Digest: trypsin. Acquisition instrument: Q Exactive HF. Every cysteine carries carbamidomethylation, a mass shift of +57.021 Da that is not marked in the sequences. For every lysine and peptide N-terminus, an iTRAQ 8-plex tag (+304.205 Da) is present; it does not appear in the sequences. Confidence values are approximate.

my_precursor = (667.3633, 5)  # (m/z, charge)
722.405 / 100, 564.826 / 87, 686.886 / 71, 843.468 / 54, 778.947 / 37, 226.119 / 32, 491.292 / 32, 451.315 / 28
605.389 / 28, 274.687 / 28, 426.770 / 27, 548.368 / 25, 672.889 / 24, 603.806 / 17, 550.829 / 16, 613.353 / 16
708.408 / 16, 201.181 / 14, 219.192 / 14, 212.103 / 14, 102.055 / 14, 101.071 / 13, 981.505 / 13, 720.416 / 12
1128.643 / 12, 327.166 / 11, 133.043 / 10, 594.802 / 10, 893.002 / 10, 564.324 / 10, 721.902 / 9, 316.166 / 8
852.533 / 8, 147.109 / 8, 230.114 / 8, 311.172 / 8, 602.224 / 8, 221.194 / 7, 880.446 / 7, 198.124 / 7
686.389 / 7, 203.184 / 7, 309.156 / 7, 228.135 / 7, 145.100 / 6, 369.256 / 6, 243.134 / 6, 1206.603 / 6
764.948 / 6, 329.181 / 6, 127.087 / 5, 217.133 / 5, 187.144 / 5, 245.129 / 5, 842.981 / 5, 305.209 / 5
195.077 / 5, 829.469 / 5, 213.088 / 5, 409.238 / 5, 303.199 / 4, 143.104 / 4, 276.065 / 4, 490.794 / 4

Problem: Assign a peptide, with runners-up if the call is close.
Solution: KDEFPFALEVQTLPQTCDGPK
ID confidence: near certain, 99%

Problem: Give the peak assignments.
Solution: y1 (451.315), y2 (548.368), y2++ (274.687), y3 (605.389), y3++ (303.199), y4 (720.416), y5 (880.446), y8 (1206.603), y8++ (603.806), b1++ (369.256), b2 (852.533), b2++ (426.770), b3++ (491.292), b4 (1128.643), b4++ (564.826), b5++ (613.353), b6++ (686.886), b7++ (722.405), b8++ (778.947), b9++ (843.468), b10++ (893.002), y8-H2O++ (594.802), int PQ-CO (198.124), int QT-H2O (212.103), int FP-CO (217.133), int PQ (226.119), int VQ (228.135), int QT (230.114), int LE (243.134), int FP (245.129), int CD (276.065), int PQT-H2O (309.156), int VQT-H2O (311.172), int PFA (316.166), int PQT (327.166), int VQT (329.181), int PQTCD (602.224), Imm-Q (101.071), Imm-E (102.055), Imm-C(cam) (133.043), tag ion (305.209)

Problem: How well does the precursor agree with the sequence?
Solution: From the calculated m/z, 667.3651, an error of -2.7 ppm follows.

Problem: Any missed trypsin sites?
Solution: Cleavage was missed after K1, for a total of 1.

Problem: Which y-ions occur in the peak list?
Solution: y1, y2, y3, y4, y5 and y8.